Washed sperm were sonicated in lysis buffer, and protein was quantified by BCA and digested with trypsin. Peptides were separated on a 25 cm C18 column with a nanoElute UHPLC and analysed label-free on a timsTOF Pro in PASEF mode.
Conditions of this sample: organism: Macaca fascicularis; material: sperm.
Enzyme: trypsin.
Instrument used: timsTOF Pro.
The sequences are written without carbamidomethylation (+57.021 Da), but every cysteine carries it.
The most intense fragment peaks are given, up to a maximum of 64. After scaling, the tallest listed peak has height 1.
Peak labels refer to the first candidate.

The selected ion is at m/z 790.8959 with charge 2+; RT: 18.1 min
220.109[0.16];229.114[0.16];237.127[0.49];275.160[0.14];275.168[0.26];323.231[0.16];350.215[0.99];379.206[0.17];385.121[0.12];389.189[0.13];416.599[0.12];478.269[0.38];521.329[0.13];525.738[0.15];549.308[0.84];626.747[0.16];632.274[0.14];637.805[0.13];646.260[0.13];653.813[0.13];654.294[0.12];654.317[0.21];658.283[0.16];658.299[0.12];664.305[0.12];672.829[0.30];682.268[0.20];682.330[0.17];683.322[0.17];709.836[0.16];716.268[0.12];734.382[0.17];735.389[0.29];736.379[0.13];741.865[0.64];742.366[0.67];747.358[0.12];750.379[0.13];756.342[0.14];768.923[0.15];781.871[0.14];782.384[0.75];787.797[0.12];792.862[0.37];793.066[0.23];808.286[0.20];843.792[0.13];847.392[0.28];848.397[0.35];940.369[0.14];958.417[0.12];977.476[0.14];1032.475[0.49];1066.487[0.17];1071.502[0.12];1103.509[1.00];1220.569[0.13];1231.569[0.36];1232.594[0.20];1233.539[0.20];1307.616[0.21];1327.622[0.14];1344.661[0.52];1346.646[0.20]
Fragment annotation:
275.168: y3 +GAK
847.392: y8
1032.475: y10 +GQ
1103.509: y11 +A
1231.569: y12 +Q
1344.661: y13 +I
672.829: y13 2+
237.127: b2 +VH
350.215: b3 +I
478.269: b4 +Q
549.308: b5 +A
734.382: b7 +GQ
653.813: b12 2+
682.330: b13 2+ +G
958.417: y9-NH3
1327.622: y13-NH3
782.384: precursor-NH3 2+
379.206: HIQ internal
Call: VHIQAGQCGNQIGAK [50%]; or VHLQAGQCGNQIGAK [50%]
Measured neutral mass: 1579.777 Da